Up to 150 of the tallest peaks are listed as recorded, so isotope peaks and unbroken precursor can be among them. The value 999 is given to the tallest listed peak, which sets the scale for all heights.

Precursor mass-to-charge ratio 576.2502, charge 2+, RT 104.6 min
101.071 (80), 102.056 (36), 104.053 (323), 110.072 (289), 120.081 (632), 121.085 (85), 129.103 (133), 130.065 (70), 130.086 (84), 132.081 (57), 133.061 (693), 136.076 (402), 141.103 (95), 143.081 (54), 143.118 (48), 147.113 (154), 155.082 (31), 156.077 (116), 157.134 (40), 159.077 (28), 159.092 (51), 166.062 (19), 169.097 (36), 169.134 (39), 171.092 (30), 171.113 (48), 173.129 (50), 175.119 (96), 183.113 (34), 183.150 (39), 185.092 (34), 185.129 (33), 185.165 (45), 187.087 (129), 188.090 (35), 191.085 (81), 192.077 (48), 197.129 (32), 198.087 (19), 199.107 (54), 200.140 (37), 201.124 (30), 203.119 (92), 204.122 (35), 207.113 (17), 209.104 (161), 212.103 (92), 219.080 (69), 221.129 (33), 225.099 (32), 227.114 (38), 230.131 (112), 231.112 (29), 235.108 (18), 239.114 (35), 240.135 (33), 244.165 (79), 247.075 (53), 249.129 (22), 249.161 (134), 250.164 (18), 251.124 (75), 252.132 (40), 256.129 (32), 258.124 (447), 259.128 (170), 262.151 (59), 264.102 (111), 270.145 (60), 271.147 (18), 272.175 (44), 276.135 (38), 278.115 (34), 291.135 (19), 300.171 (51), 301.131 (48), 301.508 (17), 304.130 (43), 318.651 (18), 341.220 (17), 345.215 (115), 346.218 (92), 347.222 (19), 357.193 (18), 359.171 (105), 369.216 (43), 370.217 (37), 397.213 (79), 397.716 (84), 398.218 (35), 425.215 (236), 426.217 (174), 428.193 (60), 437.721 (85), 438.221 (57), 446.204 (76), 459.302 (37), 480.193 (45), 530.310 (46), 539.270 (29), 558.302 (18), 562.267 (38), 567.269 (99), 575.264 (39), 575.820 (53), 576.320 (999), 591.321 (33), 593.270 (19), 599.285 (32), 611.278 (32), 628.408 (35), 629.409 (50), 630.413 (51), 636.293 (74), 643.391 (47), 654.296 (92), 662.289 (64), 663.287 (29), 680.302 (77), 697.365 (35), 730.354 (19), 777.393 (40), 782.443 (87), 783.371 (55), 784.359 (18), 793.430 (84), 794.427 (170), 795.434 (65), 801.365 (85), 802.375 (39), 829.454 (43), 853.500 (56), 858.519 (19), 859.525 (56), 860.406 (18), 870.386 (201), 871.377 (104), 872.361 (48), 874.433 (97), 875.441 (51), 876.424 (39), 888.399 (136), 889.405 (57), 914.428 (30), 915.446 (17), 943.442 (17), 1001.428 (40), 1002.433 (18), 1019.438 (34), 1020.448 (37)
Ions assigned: 104.05 [imm M], 110.07 [imm H], 120.08 [imm F], 121.09 [imm F M+1], 133.06 [y1], 209.10 [b2], 247.08 [y2-NH3], 264.10 [y2], 318.65 [b6-H2O^2], 359.17 [PNF internal], 446.20 [PNFS internal], 480.19 [y4-H2O], 539.27 [a5], 567.27 [b5], 593.27 [PNFSF internal], 636.29 [b6-H2O], 654.30 [b6], 680.30 [PNFSFS internal], 801.37 [b7], 802.38 [b7 M+1], 860.41 [a8], 870.39 [b8-H2O], 871.38 [b8-NH3], 888.40 [b8], 889.41 [b8 M+1], 1001.43 [b9-H2O], 1002.43 [b9-H2O M+1], 1019.44 [b9], 1020.45 [b9 M+1]
Proposed sequence: AHPNFSFSMN 99%
Elemental formula: C51H70N14O15S | Calculated monoisotopic mass: 1150.4866 Da | Bonds covered: 6 of 9 | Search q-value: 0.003 | Taxon: Gallus gallus | Specificity: one end was not made by the enzyme | Residues the ladder does not order: A1-H2, P3-F5

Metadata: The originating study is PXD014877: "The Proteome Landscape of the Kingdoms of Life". Recorded for this sample: organism: Gallus gallus; fraction: high-pH fraction 7. The peptides result from digestion with trypsin. Acquisition: HCD on Q Exactive.